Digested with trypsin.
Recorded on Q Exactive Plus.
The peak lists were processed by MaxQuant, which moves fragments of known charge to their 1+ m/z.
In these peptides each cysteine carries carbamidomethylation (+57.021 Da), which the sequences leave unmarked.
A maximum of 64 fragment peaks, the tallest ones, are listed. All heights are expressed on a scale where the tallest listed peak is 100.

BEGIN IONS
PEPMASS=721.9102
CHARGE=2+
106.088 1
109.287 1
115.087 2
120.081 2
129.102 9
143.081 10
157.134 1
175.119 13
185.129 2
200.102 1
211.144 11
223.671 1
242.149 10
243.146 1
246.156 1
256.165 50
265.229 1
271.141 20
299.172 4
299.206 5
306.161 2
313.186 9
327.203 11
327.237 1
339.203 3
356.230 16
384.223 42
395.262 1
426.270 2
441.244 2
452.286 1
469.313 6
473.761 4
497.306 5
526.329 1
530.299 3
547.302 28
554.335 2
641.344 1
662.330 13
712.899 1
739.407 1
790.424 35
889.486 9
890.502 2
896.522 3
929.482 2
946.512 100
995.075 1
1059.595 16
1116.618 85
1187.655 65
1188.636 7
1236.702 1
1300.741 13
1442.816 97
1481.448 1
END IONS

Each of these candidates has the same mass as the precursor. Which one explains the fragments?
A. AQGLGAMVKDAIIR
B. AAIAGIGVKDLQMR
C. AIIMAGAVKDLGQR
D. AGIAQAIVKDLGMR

The answer is AAIAGIGVKDLQMR, option B.

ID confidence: 99%
Annotation:
mz,ion
115.087,a2
143.081,b2
157.134,internal AI-CO
175.119,y1
185.129,internal AI
242.149,internal LQ
256.165,b3
299.172,internal AGIG
299.206,a4
306.161,y2
313.186,internal AIAG
327.203,b4
356.230,a5
384.223,b5
469.313,a6
473.761,y8^2
497.306,b6
530.299,y9^2
547.302,y4
554.335,b7
662.330,y5
712.899,precursor-H2O^2
790.424,y6
889.486,y7
896.522,b10
929.482,y8-NH3
946.512,y8
1059.595,y9
1116.618,y10
1187.655,y11
1300.741,y12
1442.816,precursor